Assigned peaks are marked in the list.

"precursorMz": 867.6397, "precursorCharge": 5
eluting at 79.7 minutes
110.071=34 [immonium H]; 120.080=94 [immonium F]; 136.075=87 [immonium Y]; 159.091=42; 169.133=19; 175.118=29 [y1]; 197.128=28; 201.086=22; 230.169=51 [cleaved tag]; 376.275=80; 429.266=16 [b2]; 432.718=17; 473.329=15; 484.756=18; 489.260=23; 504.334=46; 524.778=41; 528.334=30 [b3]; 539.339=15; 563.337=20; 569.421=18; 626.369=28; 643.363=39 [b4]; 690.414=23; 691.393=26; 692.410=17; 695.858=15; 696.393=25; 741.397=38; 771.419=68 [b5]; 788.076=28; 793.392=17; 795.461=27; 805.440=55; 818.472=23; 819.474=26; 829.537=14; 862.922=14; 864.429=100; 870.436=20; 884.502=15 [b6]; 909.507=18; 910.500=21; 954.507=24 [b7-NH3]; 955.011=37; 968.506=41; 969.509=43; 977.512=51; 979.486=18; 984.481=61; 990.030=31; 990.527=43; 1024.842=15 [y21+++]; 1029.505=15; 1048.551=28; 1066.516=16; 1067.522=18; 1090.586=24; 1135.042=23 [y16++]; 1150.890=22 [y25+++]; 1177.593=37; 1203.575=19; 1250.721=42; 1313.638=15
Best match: (tmt)-QAVDQISSGFFSPK(tmt)DPDC(cam)FK(tmt)DVVNMLMYHDR (confidence 90%)
Formula: C184[13C]12H300N45[15N]3O56S3
Theoretical neutral mass: 4333.1579 Da
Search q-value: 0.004
Protein's organism: Mus musculus
Order not fixed by the main ion series: Q1-A2, S7-F10, F11-D15, P16-D30
Probable second peptide in the scan: (tmt)-TAFDEAIAELDTLNEDSYK(tmt) [z=3] - y1 at 376.28, y2 at 539.34, y3 at 626.37, y4 at 741.40, b5 at 793.39, b6 at 864.43, y5 at 870.44, b7 at 977.51, y6 at 984.48, b8 at 1048.55, b9 at 1177.59, y9 at 1313.64

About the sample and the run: The sample derives from Mus musculus. Recorded for this sample: strain: C57BL/6N; sex: male and female mixed in TMT set. Protease: trypsin. The peptide ions were fragmented by HCD; the mass spectrometer was Orbitrap Exploris 240.